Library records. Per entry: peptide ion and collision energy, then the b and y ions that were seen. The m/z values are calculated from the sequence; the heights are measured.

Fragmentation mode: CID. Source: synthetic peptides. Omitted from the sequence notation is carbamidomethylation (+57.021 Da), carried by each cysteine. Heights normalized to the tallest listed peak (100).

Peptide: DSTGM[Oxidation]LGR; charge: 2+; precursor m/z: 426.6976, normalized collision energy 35
175.119 37 <y1>,
203.066 24 <b2>,
232.140 36 <y2>,
275.144 5 <y5^2>,
304.114 14 <b3>,
325.668 92 <y6^2>,
345.224 39 <y3>,
361.135 6 <b4>,
369.184 40 <y7^2>,
492.260 23 <y4>,
508.171 18 <b5>,
549.281 100 <y5>,
621.255 15 <b6>,
650.329 84 <y6>,
678.276 35 <b7>,
737.361 1 <y7>

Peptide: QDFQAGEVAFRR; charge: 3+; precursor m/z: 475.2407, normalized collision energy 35
166.114 1 <y2^2>,
175.119 1 <y1>,
239.648 1 <y3^2>,
244.093 2 <b2>,
275.166 3 <y4^2>,
324.701 11 <y5^2>,
331.220 1 <y2>,
391.161 7 <b3>,
417.733 77 <y7^2>,
453.251 100 <y8^2>,
478.288 1 <y3>,
517.281 28 <y9^2>,
519.220 1 <b4>,
549.326 1 <y4>,
590.815 26 <y10^2>,
625.302 1 <b11^2>,
647.278 1 <b6>,
648.328 6 <y11^2>,
648.394 6 <y5>,
776.321 1 <b7>,
777.437 1 <y6>,
834.458 1 <y7>,
946.427 1 <b9>

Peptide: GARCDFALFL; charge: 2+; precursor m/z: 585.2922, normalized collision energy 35
279.170 23 <y2>,
285.167 1 <b3>,
354.150 1 <b6^2>,
389.669 1 <b7^2>,
392.254 3 <y3>,
445.198 1 <b4>,
446.211 7 <b8^2>,
463.292 7 <y4>,
519.745 100 <b9^2>,
521.263 1 <y8^2>,
560.225 1 <b5>,
610.360 1 <y5>,
707.293 3 <b6>,
725.387 1 <y6>,
778.330 7 <b7>,
885.417 1 <y7>,
891.414 45 <b8>,
1038.483 2 <b9>,
1041.519 1 <y8>

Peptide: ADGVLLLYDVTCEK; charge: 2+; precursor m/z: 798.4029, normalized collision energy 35
244.093 1 <b3>,
276.155 1 <y2>,
343.161 5 <b4>,
436.186 29 <y3>,
456.245 10 <b5>,
514.242 1 <y8^2>,
537.234 31 <y4>,
569.329 22 <b6>,
627.326 2 <y10^2>,
636.302 11 <y5>,
676.860 1 <y11^2>,
682.413 45 <b7>,
705.371 1 <y12^2>,
751.329 38 <y6>,
762.884 1 <y13^2>,
845.477 19 <b8>,
914.392 100 <y7>,
960.504 7 <b9>,
1027.476 66 <y8>,
1059.572 21 <b10>,
1140.561 40 <y9>,
1160.620 23 <b11>,
1253.645 26 <y10>,
1320.650 2 <b12>,
1352.713 1 <y11>,
1409.734 1 <y12>,
1449.693 4 <b13>

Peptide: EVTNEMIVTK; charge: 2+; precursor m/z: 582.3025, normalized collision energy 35
229.118 4 <b2>,
248.160 24 <y2>,
296.180 1 <y5^2>,
330.166 1 <b3>,
347.229 42 <y3>,
360.702 1 <y6^2>,
417.723 2 <y7^2>,
444.209 1 <b4>,
460.313 21 <y4>,
468.247 26 <y8^2>,
517.781 1 <y9^2>,
573.251 100 <b5>,
591.353 31 <y5>,
704.292 2 <b6>,
720.396 14 <y6>,
817.376 7 <b7>,
834.439 12 <y7>,
916.444 3 <b8>,
935.487 27 <y8>,
1017.492 3 <b9>,
1034.555 1 <y9>

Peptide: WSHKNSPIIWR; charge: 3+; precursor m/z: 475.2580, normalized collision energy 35
175.119 26 <y1>,
181.103 1 <y2^2>,
237.645 7 <y3^2>,
270.140 1 <b4^2>,
274.119 17 <b2>,
294.187 2 <y4^2>,
327.161 6 <b5^2>,
342.713 100 <y5^2>,
361.198 55 <y2>,
370.677 36 <b6^2>,
386.229 14 <y6^2>,
411.178 18 <b3>,
419.204 20 <b7^2>,
443.251 6 <y7^2>,
474.282 9 <y3>,
507.298 18 <y8^2>,
532.288 19 <b9^2>,
539.273 5 <b4>,
575.828 69 <y9^2>,
587.366 42 <y4>,
619.344 87 <y10^2>,
625.327 9 <b10^2>,
653.315 7 <b5>,
684.419 55 <y5>,
740.347 27 <b6>,
771.451 8 <y6>,
837.400 1 <b7>,
885.494 8 <y7>,
950.484 3 <b8>,
1013.589 2 <y8>,
1063.568 1 <b9>,
1150.648 1 <y9>

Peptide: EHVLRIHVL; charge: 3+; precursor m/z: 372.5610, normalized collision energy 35
132.102 16 <y1>,
231.170 16 <y2>,
240.134 1 <b4^2>,
241.160 1 <y4^2>,
267.109 3 <b2>,
318.185 1 <b5^2>,
319.211 3 <y5^2>,
368.229 1 <y3>,
375.753 2 <y6^2>,
425.287 19 <y7^2>,
443.256 27 <b7^2>,
479.261 4 <b4>,
481.313 1 <y4>,
492.791 100 <b8^2>,
493.817 11 <y8^2>,
635.362 1 <b5>,
849.567 1 <y7>,
885.505 1 <b7>

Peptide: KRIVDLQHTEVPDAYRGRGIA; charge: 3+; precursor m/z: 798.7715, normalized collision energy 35
237.145 1 <y5^2>,
249.182 1 <b4^2>,
260.160 1 <y3>,
285.203 4 <b2>,
315.196 1 <y6^2>,
363.237 1 <b6^2>,
396.727 6 <y7^2>,
398.287 1 <b3>,
416.262 2 <y4>,
427.266 2 <b7^2>,
432.246 54 <y8^2>,
473.283 8 <y5>,
489.759 2 <y9^2>,
495.796 4 <b8^2>,
497.356 5 <b4>,
538.286 7 <y10^2>,
546.320 5 <b9^2>,
587.820 27 <y11^2>,
610.841 9 <b10^2>,
612.383 53 <b5>,
629.384 3 <y6>,
652.341 5 <y12^2>,
660.375 15 <b11^2>,
702.865 4 <y13^2>,
725.467 7 <b6>,
766.415 12 <b13^2>,
771.395 20 <y14^2>,
792.448 3 <y7>,
835.424 3 <y15^2>,
853.525 6 <b7>,
863.485 7 <y8>,
883.465 11 <b15^2>,
891.966 100 <y16^2>,
949.479 7 <y17^2>,
961.516 3 <b16^2>,
978.512 2 <y9>,
990.026 3 <b17^2>,
990.584 5 <b8>,
999.014 5 <y18^2>,
1055.556 23 <y19^2>,
1068.077 1 <b18^2>,
1075.564 9 <y10>,
1096.588 1 <b19^2>,
1174.633 2 <y11>,
1220.675 17 <b10>,
1303.675 2 <y12>,
1319.743 2 <b11>,
1404.723 1 <y13>,
1416.796 1 <b12>,
1531.823 11 <b13>,
1541.782 1 <y14>,
1602.860 1 <b14>,
1782.925 1 <y16>

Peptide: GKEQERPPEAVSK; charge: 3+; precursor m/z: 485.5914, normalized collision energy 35
147.113 1 <y1>,
158.087 1 <b3^2>,
167.110 1 <y3^2>,
186.124 8 <b2>,
202.629 1 <y4^2>,
222.116 1 <b4^2>,
234.145 4 <y2>,
267.150 1 <y5^2>,
315.166 4 <b3>,
333.213 1 <y3>,
364.688 6 <b6^2>,
404.250 4 <y4>,
413.214 1 <b7^2>,
442.253 6 <y8^2>,
443.225 2 <b4>,
506.775 5 <y9^2>,
526.262 4 <b9^2>,
533.293 1 <y5>,
561.781 11 <b10^2>,
570.804 15 <y10^2>,
611.315 14 <b11^2>,
630.346 2 <y6>,
635.325 100 <y11^2>,
654.831 14 <b12^2>,
699.373 1 <y12^2>,
727.398 5 <y7>,
728.369 4 <b6>,
825.421 1 <b7>,
883.500 1 <y8>,
922.474 1 <b8>,
1012.542 1 <y9>,
1051.517 1 <b9>,
1122.554 1 <b10>,
1140.601 1 <y10>,
1221.622 1 <b11>

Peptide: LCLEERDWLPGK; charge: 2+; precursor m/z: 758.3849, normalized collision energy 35
274.122 2 <b2>,
301.187 37 <y3>,
358.192 1 <y6^2>,
387.206 1 <b3>,
401.200 1 <b6^2>,
414.271 3 <y4>,
436.243 1 <y7^2>,
458.713 1 <b7^2>,
500.764 1 <y8^2>,
516.249 1 <b4>,
551.753 1 <b8^2>,
565.285 1 <y9^2>,
600.350 11 <y5>,
608.295 1 <b9^2>,
621.828 3 <y10^2>,
645.291 1 <b5>,
656.821 1 <b10^2>,
685.332 2 <b11^2>,
701.843 3 <y11^2>,
715.377 3 <y6>,
801.392 1 <b6>,
871.478 4 <y7>,
916.419 21 <b7>,
1000.521 4 <y8>,
1102.499 10 <b8>,
1129.564 3 <y9>,
1215.583 100 <b9>,
1242.648 4 <y10>,
1312.635 1 <b10>,
1369.657 2 <b11>,
1402.678 1 <y11>

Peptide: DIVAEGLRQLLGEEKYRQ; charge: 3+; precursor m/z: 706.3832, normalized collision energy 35
229.118 7 <b2>,
233.624 1 <y3^2>,
297.672 2 <y4^2>,
303.178 2 <y2>,
328.187 6 <b3>,
362.193 2 <y5^2>,
399.224 3 <b4>,
426.714 1 <y6^2>,
427.740 1 <b8^2>,
455.225 7 <y7^2>,
466.241 12 <y3>,
491.769 6 <b9^2>,
511.767 6 <y8^2>,
528.266 2 <b5>,
548.311 4 <b10^2>,
568.309 2 <y9^2>,
585.288 2 <b6>,
594.336 10 <y4>,
604.854 1 <b11^2>,
632.338 3 <y10^2>,
633.364 2 <b12^2>,
698.372 1 <b7>,
710.389 1 <y11^2>,
723.378 10 <y5>,
762.407 1 <b14^2>,
766.931 3 <y12^2>,
795.442 48 <y13^2>,
826.454 1 <b15^2>,
852.421 9 <y6>,
854.473 5 <b8>,
859.963 41 <y14^2>,
895.481 100 <y15^2>,
907.986 1 <b16^2>,
909.442 33 <y7>,
945.016 90 <y16^2>,
982.532 10 <b9>,
986.037 5 <b17^2>,
1001.558 1 <y17^2>,
1022.527 9 <y8>,
1095.616 9 <b10>,
1135.611 1 <y9>,
1208.700 5 <b11>,
1263.669 1 <y10>,
1265.721 2 <b12>,
1394.764 2 <b13>,
1523.806 2 <b14>

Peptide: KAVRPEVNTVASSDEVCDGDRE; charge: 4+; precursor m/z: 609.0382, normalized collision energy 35
184.792 1 <b5^3>,
200.139 1 <b2>,
210.098 1 <y3^2>,
228.158 1 <b4^2>,
238.609 1 <y4^2>,
260.829 1 <b7^3>,
296.122 1 <y5^2>,
299.208 1 <b3>,
304.162 4 <y2>,
341.206 1 <b6^2>,
365.549 1 <b10^3>,
376.137 21 <y6^2>,
389.228 2 <b11^3>,
418.238 3 <b12^3>,
419.188 5 <y3>,
425.672 9 <y7^2>,
447.249 1 <b13^3>,
455.309 1 <b4>,
476.210 14 <y4>,
485.591 4 <b14^3>,
490.193 9 <y8^2>,
498.285 2 <b9^2>,
528.606 19 <b15^3>,
547.706 14 <y9^2>,
547.819 14 <b10^2>,
552.362 5 <b5>,
561.628 73 <b16^3>,
583.338 14 <b11^2>,
591.222 36 <y10^2>,
591.237 36 <y5>,
614.972 3 <b17^3>,
626.854 10 <b12^2>,
634.738 1 <y11^2>,
653.314 16 <b18^3>,
670.257 7 <y12^2>,
670.370 7 <b13^2>,
681.404 1 <b6>,
710.664 11 <b20^3>,
712.315 4 <y19^3>,
719.791 7 <y13^2>,
727.884 21 <b14^2>,
745.338 3 <y20^3>,
751.268 55 <y6>,
762.698 87 <b21^3>,
769.017 34 <y21^3>,
770.315 3 <y14^2>,
780.473 1 <b7>,
792.405 100 <b15^2>,
827.336 2 <y15^2>,
841.939 52 <b16^2>,
850.336 9 <y7>,
876.871 1 <y16^2>,
941.392 5 <y17^2>,
979.379 2 <y8>,
979.468 2 <b18^2>,
995.563 1 <b9>,
1065.492 1 <b20^2>,
1094.406 1 <y9>,
1094.632 1 <b10>,
1165.669 1 <b11>,
1268.470 1 <y11>,
1339.507 1 <y12>,
1438.575 1 <y13>